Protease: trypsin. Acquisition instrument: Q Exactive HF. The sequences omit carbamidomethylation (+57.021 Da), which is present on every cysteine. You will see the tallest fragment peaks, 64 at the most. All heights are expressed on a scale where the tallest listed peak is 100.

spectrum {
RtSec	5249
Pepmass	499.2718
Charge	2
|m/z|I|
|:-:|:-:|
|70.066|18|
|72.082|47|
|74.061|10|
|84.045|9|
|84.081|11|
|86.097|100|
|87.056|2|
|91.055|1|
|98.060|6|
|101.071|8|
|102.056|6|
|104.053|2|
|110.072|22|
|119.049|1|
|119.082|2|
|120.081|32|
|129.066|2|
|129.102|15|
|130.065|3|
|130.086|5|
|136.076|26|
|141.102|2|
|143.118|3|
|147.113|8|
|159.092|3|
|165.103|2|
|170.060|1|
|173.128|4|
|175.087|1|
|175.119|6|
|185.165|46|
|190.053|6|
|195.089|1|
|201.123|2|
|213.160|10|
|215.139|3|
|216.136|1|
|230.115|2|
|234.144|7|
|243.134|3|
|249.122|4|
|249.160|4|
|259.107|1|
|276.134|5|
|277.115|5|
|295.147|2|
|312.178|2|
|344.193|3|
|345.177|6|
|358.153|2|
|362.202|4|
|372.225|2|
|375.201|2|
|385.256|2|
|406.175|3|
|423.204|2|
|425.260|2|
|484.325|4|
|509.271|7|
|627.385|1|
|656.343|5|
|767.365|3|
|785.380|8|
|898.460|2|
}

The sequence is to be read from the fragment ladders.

The neutral mass calculated from the precursor m/z 499.2718 and charge 2+ is 996.529 Da.

Series: y; read from: C-terminus; start: water plus a proton (19.018):
y1 147.113: +128.095 = K
y2 234.144: +87.031 = S
y3 362.202: +128.058 = Q
y4 509.271: +147.069 = F
y5 656.343: +147.072 = F
y6 785.380: +129.037 = E
y7 898.460: +113.080 = L/I
The whole peptide (MH+) lies 99.08 above the last y ion, matching V

The peptide assignment is VIEFFQSK, for which the calculated mass is 996.528 Da. Telling L from I takes more than these masses.

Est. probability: 0.99
Fragment assignments:
147.113: y1
234.144: y2
362.202: y3
509.271: y4
656.343: y5
785.380: y6
898.460: y7
213.160: b2
129.102: y1-18
130.086: y1-17
216.136: y2-18
344.193: y3-18
345.177: y3-17
767.365: y6-18
185.165: a2
215.139: internal-IE-28
243.134: internal-IE
249.122: internal-EF-28
259.107: internal-EF-18
276.134: internal-FQ
277.115: internal-EF
423.204: internal-FFQ
72.082: immonium V
84.045: immonium E-18
84.081: immonium K-17
86.097: immonium L/I
101.071: immonium Q
102.056: immonium E
120.081: immonium F